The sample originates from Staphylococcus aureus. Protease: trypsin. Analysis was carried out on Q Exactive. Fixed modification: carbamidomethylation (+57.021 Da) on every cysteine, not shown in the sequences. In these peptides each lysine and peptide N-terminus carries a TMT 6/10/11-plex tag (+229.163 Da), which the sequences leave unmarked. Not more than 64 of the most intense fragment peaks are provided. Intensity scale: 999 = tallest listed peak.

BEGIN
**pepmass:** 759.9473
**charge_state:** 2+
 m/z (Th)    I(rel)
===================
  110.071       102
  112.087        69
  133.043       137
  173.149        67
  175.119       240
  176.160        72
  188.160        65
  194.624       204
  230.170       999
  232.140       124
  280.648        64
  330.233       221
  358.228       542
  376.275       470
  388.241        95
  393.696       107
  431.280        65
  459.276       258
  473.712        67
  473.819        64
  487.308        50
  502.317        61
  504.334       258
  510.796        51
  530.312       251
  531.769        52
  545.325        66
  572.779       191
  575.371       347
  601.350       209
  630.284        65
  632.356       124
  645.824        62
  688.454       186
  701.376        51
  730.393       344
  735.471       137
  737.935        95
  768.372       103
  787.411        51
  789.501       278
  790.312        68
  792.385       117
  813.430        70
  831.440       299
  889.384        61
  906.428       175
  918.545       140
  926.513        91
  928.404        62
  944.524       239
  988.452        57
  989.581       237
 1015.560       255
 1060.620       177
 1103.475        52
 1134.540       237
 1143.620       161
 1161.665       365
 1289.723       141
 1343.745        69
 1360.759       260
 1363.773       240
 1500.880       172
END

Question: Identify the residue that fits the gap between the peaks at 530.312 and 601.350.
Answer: A difference of 71.038 is observed; it matches alanine (A), residue mass 71.037.

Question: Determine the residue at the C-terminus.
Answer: Lysine, written K.

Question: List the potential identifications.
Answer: QTAAETLAQK
Assignment confidence: firm, 99%

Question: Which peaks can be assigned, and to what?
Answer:
- cleaved tag, 230.170
- b1, 358.228
- y1, 376.275
- y9, 1161.665
- y3, 575.371
- b5, 730.393
- b6, 831.440
- y5, 789.501
- b2, 459.276
- y2, 504.334
- b8, 1015.560
- b3, 530.312
- b7, 944.524
- y7, 989.581
- a1, 330.233
- b4, 601.350
- y4, 688.454
- y8, 1060.620
- b9, 1143.620
- y6, 918.545
- b7-H2O, 926.513
- b6-H2O, 813.430
- a2, 431.280
- a3, 502.317
- y2-NH3, 487.308

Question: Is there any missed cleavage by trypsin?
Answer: Missed sites: 0.